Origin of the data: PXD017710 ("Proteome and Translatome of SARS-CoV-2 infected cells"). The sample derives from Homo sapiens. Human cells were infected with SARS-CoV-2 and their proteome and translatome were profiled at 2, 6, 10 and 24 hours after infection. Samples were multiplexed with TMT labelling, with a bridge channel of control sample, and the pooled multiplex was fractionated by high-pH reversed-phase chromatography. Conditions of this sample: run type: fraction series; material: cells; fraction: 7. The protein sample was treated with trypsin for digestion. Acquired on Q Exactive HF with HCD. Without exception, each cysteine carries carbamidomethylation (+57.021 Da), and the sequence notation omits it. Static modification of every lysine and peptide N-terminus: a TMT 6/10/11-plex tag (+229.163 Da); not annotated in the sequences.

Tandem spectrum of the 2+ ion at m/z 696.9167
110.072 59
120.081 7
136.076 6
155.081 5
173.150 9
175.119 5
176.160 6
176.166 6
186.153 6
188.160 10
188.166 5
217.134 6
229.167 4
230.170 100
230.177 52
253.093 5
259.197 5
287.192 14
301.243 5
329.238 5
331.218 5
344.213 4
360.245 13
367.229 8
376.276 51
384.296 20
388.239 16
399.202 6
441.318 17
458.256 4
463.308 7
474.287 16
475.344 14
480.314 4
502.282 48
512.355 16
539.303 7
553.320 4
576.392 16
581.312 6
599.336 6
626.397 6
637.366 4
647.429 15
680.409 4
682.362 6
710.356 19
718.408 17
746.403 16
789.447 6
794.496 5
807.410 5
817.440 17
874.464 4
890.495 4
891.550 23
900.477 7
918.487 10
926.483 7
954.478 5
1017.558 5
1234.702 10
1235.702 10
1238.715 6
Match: GTNPFATVK
Conf.: very strong
Calculated mass: 1391.8178 Da
Error: +0.7 ppm
Cleavages seen: 8 of 8
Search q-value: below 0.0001
Measured neutral mass: 1391.819 Da
Peak identities:
| m/z | ion |
|---|---|
| 376.28 | y1 |
| 475.34 | y2 |
| 576.39 | y3 |
| 647.43 | y4 |
| 794.50 | y5 |
| 891.55 | y6 |
| 287.19 | b1 |
| 388.24 | b2 |
| 502.28 | b3 |
| 599.34 | b4 |
| 746.40 | b5 |
| 817.44 | b6 |
| 918.49 | b7 |
| 1017.56 | b8 |
| 900.48 | b7-H2O |
| 259.20 | a1 |
| 360.25 | a2 |
| 474.29 | a3 |
| 718.41 | a5 |
| 789.45 | a6 |
| 890.50 | a7 |
| 120.08 | F immonium |
| 230.17 | tag ion |